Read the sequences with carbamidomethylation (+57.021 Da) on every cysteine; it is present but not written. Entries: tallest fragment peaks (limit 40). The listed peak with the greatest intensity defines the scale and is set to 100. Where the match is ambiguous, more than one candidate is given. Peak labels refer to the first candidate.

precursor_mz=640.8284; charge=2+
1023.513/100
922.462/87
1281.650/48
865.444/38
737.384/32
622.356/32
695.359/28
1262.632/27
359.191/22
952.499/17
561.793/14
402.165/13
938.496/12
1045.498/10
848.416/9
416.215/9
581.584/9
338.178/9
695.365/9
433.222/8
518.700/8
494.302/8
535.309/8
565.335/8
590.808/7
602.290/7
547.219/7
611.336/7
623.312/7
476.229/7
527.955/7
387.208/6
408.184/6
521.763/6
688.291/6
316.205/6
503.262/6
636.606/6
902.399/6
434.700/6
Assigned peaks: 1023.513 [y_10], 922.462 [y_9], 865.444 [y_8], 737.384 [y_7], 622.356 [y_6], 359.191 [b_4], 561.793 [y_11++], 402.165 [internal TGQD], 1045.498 [b_11-H2O], 848.416 [y_8-NH3], 416.215 [b_5], 433.222 [y_8++], 494.302 [y_4], 565.335 [y_5]
Matches:
1) TGVTGQDGAYLAK | high
Formula: C55H89N15O20
Monoisotopic mass: 1279.6408 Da
Explained intensity: 58%
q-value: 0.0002
Cleavage: one end was not made by the enzyme
Order not shown by the fragments: T1-G2, Y10-K13

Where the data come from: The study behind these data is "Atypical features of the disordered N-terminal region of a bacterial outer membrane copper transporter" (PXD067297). This one is from Caulobacter vibrioides NA1000. The sample: strain: NA1000; medium: PYE. Protease for the digest: trypsin. Analysis was carried out on timsTOF Pro.